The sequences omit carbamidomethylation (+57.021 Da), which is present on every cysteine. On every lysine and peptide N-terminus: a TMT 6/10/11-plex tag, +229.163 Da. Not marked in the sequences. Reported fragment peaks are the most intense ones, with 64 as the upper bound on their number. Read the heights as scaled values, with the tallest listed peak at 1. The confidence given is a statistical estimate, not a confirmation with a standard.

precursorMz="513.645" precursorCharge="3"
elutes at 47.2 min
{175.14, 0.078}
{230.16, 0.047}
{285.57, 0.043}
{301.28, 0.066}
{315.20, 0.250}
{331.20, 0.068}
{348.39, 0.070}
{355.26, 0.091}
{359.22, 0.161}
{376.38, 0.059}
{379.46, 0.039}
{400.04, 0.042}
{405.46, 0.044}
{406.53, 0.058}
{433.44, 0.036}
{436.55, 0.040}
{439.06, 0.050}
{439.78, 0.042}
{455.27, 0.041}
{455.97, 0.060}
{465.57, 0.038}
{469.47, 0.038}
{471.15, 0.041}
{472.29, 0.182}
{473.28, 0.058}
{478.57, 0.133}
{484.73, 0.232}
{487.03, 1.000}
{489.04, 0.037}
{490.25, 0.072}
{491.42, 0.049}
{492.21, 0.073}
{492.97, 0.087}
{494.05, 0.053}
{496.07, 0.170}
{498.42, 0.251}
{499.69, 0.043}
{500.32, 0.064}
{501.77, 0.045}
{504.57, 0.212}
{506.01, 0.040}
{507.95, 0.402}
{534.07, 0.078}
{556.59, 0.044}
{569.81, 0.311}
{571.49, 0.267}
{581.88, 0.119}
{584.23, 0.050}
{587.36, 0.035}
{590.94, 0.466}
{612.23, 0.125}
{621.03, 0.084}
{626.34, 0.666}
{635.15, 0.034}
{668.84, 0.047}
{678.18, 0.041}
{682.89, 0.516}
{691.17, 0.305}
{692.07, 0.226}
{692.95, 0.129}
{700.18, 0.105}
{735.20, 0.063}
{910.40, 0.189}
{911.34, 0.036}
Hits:
1) ENRPLEVALLR	confident, 99%
PTMs: only the fixed ones | Monoisotopic mass: 1537.9143 Da | Share of listed intensity explained: 48% | Bond coverage: 8 of 10 | Protein match: SH2 domain-containing protein 3C (Sh2d3c, Q9QZS8)
Identified fragments:
y1	175.14
y4	472.29
y5	571.49
y6	700.18
y8	910.40
y10^2	590.94
b1	359.22
b3^2	315.20
b6^2	484.73
b8^2	569.81
b9^2	626.34
b10^2	682.89
y10-H2O^2	581.88
b3-NH3	612.23
a1	331.20
p-H2O^3	507.95
y8 13C	911.34

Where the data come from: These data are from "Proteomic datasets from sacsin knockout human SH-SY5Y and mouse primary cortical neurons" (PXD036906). The biological material was derived from Mus musculus. Peptides were generated by digestion with trypsin. For these spectra the fragmentation method was CID. Fragment masses are of low resolution, good to about 0.5 m/z.